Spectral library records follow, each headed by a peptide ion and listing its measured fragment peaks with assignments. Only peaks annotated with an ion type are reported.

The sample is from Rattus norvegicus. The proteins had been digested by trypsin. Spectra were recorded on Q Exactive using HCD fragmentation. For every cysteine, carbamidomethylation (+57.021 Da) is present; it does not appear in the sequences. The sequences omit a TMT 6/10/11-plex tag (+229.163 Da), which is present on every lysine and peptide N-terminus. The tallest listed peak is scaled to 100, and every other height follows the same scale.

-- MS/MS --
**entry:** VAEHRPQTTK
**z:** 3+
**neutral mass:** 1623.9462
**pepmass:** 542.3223
Product m/z	I (%)	assignment
110.071	20	immonium H
112.087	9	immonium R-NH3
230.170	100	cleaved tag
301.243	27	a(1)+
329.238	25	b(1)+
376.275	16	y(1)+
400.275	19	b(2)+
403.229	10	b(5)-NH3++
477.323	14	y(2)+
501.323	12	a(3)+
529.318	48	b(3)+
548.824	45	y(7)++
578.369	31	y(3)+
648.864	13	y(9)++
706.428	9	y(4)+
803.482	57	y(5)+
805.452	14	b(5)-NH3+
Confidence in the match: very strong

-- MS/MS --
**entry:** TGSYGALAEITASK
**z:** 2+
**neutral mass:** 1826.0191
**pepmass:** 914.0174
Product m/z	I (%)	assignment
230.170	100	cleaved tag
303.222	12	a(1)+
331.218	10	b(1)+
376.274	37	y(1)+
463.307	24	y(2)+
475.270	28	b(3)+
534.345	24	y(3)+
635.393	41	y(4)+
638.334	13	b(4)+
695.357	40	b(5)+
738.396	27	a(6)+
748.477	11	y(5)+
766.392	72	b(6)+
851.477	11	a(7)+
877.517	11	y(6)+
879.475	56	b(7)+
948.554	29	y(7)+
950.506	40	b(8)+
1061.642	8	y(8)+
1079.557	62	b(9)+
1132.673	8	y(9)+
1189.703	11	y(10)+
1192.641	8	b(10)+
1293.687	9	b(11)+
1439.796	7	y(12)+
Confidence in the match: very strong

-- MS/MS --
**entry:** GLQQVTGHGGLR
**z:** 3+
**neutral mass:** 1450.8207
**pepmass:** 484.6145
Product m/z	I (%)	assignment
101.071	34	immonium Q
110.072	49	immonium H
158.092	6	y(1)-NH3+
167.093	8	internal-GH-CO
175.119	27	y(1)+
195.087	15	internal-GH
230.170	71	cleaved tag
252.109	6	internal-GHG
270.156	28	y(5)++
287.191	19	b(1)+
296.135	6	internal-TGH
298.667	10	y(6)++
345.224	6	y(3)+
349.191	7	y(7)++
372.280	18	a(2)+
385.219	9	y(4)-NH3+
400.275	67	b(2)+
402.246	46	y(4)+
500.339	12	a(3)+
522.278	5	y(5)-NH3+
528.334	100	b(3)+
539.305	18	y(5)+
596.326	50	y(6)+
628.397	16	a(4)+
639.365	7	b(11)++
656.392	71	b(4)+
679.363	7	y(7)-H2O+
697.373	75	y(7)+
727.463	5	a(5)+
738.436	5	b(5)-NH3+
755.460	8	b(5)+
796.440	17	y(8)+
856.508	4	b(6)+
Confidence in the match: very strong

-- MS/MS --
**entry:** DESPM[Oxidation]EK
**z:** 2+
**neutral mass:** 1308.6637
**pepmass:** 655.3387
Product m/z	I (%)	assignment
230.170	21	cleaved tag
345.196	6	b(1)+
376.275	11	y(1)+
446.245	5	a(2)+
474.239	9	b(2)+
505.318	3	y(2)+
533.275	5	a(3)+
561.271	6	b(3)+
623.339	100	parent-CH4SO++
685.408	8	y(4)-CH4SO+
749.412	2	y(4)+
772.437	5	y(5)-CH4SO+
901.482	2	y(6)-CH4SO+
Confidence in the match: very strong

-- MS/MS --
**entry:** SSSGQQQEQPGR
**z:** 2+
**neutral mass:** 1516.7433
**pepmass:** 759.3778
Product m/z	I (%)	assignment
101.071	9	immonium Q
112.087	8	immonium R-NH3
155.082	9	internal-PG
175.119	37	y(1)+
215.114	9	y(2)-NH3+
230.170	100	cleaved tag
312.166	92	y(3)-NH3+
317.202	52	b(1)+
329.194	61	y(3)+
404.235	15	b(2)+
439.242	15	y(4)-H2O+
440.225	10	y(4)-NH3+
457.251	44	y(4)+
491.267	15	b(3)+
548.287	30	b(4)+
586.296	9	y(5)+
648.354	9	a(5)+
676.345	49	b(5)+
714.351	12	y(6)+
750.373	32	parent-H2O++
750.868	49	parent-NH3++
804.404	28	b(6)+
842.412	10	y(7)+
932.463	25	b(7)+
1061.507	69	b(8)+
1114.524	33	y(10)+
1161.562	8	a(9)+
1172.545	7	b(9)-NH3+
1189.558	45	b(9)+
1201.551	54	y(11)+
Confidence in the match: very strong

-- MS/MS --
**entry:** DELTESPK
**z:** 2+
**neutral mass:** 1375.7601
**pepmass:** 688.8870
Product m/z	I (%)	assignment
230.170	87	cleaved tag
345.197	50	b(1)+
376.275	31	y(1)+
446.244	26	a(2)+
473.328	100	y(2)+
474.239	67	b(2)+
542.350	4	y(3)-H2O+
559.327	13	a(3)+
560.360	48	y(3)+
587.323	39	b(3)+
670.360	9	b(4)-H2O+
671.398	3	y(4)-H2O+
679.882	22	parent-H2O++
789.418	13	a(5)+
790.450	33	y(5)+
799.403	10	b(5)-H2O+
817.413	61	b(5)+
876.450	13	a(6)+
886.434	12	b(6)-H2O+
903.533	19	y(6)+
904.446	53	b(6)+
1001.499	2	b(7)+
1014.564	5	y(7)-H2O+
1032.576	15	y(7)+
Confidence in the match: very strong